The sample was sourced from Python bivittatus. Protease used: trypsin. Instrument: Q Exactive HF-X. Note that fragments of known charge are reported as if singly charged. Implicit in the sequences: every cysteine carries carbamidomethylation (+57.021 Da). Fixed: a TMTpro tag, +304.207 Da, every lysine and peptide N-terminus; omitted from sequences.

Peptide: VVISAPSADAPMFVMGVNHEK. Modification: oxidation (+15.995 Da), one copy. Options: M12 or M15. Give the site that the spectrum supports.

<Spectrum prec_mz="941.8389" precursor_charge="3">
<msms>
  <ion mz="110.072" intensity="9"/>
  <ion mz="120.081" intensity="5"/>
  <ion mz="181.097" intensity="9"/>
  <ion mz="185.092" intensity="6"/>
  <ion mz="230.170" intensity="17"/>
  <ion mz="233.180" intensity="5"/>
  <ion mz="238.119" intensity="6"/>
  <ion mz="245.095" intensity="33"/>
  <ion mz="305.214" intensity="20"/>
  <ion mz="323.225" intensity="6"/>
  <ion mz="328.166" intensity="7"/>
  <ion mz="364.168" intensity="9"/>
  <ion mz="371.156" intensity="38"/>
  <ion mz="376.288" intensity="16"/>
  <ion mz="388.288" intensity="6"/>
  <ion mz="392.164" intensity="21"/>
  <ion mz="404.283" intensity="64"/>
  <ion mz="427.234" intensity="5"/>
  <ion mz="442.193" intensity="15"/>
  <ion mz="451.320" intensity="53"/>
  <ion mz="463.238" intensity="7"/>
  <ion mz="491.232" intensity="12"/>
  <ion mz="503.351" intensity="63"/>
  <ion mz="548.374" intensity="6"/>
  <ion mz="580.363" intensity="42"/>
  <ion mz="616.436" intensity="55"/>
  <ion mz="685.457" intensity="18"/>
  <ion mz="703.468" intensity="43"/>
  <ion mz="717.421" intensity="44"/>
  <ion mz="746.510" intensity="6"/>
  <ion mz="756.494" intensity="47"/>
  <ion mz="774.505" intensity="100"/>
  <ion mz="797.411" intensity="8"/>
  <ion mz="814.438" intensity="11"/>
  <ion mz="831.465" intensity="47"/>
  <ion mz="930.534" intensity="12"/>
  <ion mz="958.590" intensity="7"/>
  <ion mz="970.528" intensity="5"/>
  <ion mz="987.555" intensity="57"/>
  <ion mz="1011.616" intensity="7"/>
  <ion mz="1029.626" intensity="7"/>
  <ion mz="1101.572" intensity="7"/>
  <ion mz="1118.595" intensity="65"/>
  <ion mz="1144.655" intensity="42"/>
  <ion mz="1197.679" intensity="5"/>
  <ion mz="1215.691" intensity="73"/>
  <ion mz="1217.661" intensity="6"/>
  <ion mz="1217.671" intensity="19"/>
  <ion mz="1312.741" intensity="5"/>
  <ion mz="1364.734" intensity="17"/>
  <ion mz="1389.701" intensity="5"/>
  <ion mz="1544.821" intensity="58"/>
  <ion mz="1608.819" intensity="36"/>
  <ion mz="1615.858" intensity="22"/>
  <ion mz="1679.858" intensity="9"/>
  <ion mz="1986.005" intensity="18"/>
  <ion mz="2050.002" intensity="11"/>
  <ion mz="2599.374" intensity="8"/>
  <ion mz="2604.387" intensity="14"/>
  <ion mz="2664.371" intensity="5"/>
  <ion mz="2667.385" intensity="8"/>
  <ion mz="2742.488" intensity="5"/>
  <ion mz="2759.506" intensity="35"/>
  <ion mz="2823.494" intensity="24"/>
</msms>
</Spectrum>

The site is M12: VVISAPSADAPM[+15.9949]FVMGVNHEK. The assignment to M12 agrees with y7+ at 1118.595, y8+ at 1217.661 and y9+ at 1364.734, while the assignment to M15 does not.

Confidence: 0.99
Identified fragments: 110.07 -> H immonium, 120.08 -> F immonium, 185.09 -> PS internal, 245.10 -> PM[+15.9949] internal, 305.21 -> intact tag, 371.16 -> PSAD internal, 376.29 -> a1+, 392.16 -> PM[+15.9949]F internal, 404.28 -> b1+, 442.19 -> PSADA internal, 451.32 -> y1+, 491.23 -> PM[+15.9949]FV internal, 503.35 -> b2+, 580.36 -> y2+, 616.44 -> b3+, 685.46 -> b4-H2O+, 703.47 -> b4+, 717.42 -> y3+, 746.51 -> a5+, 756.49 -> b5-H2O+, 774.51 -> b5+, 814.44 -> y4-NH3+, 831.47 -> y4+, 930.53 -> y5+, 958.59 -> b7+, 970.53 -> y6-NH3+, 987.56 -> y6+, 1011.62 -> b8-H2O+, 1029.63 -> b8+, 1101.57 -> y7-NH3+, 1118.60 -> y7+, 1144.66 -> b9+, 1197.68 -> b10-H2O+, 1215.69 -> b10+, 1217.66 -> y8+, 1312.74 -> b11+, 1364.73 -> y9+, 1544.82 -> y11-CH4SO+, 1608.82 -> y11+, 1615.86 -> y12-CH4SO+, 1679.86 -> y12+, 1986.01 -> y16-CH4SO+, 2050.00 -> y16+, 2823.49 -> precursor+